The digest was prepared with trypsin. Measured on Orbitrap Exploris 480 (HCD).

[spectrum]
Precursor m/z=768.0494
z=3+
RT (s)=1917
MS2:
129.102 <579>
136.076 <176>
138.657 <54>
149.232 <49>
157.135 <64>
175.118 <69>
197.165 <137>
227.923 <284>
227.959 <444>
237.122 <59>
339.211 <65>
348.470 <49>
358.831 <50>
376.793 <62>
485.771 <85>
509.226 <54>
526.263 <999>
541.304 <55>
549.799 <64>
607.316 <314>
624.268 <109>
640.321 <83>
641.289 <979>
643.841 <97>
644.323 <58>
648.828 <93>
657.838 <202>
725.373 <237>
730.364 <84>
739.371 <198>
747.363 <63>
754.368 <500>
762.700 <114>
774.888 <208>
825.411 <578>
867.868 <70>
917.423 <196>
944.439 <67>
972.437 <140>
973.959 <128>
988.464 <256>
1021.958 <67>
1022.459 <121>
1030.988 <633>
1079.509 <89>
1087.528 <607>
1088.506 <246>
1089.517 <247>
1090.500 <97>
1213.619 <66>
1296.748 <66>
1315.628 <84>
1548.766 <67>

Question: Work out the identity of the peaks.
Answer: 175.118 y1, 526.263 y4, 641.289 y5, 754.368 y6, 825.411 y7, 988.464 y8, 1089.517 y9, 917.423 y15(2+), 973.959 y16(2+), 1030.988 y17(2+), 1087.528 y18(2+), 485.771 b8(2+), 549.799 b9(2+), 1213.619 b10, 607.316 b10(2+), 657.838 b11(2+), 739.371 b12(2+), 1548.766 b13, 774.888 b13(2+), 624.268 y5-17, 1022.459 y17-17(2+), 648.828 b11-18(2+), 730.364 b12-18(2+), 136.076 imm Y

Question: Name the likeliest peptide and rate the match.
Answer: KLNITRDEQDTYAIN[Deamidated]SYTR, probability 0.99